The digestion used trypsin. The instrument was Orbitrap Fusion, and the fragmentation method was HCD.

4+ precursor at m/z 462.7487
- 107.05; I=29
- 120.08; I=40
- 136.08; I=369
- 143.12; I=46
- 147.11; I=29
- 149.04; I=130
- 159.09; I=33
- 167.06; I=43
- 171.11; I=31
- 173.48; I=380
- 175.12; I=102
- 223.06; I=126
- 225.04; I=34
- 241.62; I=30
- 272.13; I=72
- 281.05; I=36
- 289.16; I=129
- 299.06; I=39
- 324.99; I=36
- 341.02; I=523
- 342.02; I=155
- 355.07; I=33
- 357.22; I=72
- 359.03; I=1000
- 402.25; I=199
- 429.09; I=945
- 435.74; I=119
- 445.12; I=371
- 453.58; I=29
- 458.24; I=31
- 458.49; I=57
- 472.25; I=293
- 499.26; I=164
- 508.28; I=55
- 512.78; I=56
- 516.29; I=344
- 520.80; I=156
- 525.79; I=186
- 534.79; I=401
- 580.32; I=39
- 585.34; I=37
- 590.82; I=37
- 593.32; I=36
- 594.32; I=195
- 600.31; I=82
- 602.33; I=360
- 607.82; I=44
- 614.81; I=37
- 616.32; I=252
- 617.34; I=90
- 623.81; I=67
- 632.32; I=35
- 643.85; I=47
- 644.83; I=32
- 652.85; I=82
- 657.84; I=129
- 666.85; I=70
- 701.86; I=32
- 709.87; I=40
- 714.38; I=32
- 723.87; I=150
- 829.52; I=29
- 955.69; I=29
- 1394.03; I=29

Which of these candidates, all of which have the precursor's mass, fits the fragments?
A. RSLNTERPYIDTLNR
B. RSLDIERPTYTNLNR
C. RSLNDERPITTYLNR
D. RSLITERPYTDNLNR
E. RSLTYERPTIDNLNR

The answer is B. Count of matched b and y ions: 5 for A, 15 for B, 5 for C, 7 for D and 7 for E.

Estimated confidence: very strong, 99%
Assigned peaks: 175.12: y1 | 289.16: y2 | 402.25: y3 | 516.29: y4 | 617.34: y5 | 632.32: y10^2 | 357.22: b3 | 472.25: b4 | 585.34: b5 | 714.38: b6 | 435.74: b7^2 | 534.79: b9^2 | 616.32: b10^2 | 666.85: b11^2 | 723.87: b12^2 | 272.13: y2-NH3 | 499.26: y4-NH3 | 600.31: y5-NH3 | 623.81: y10-NH3^2 | 525.79: b9-H2O^2 | 657.84: b11-H2O^2 | 458.24: precursor-H2O^4 | 458.49: precursor-NH3^4 | 136.08: imm. Y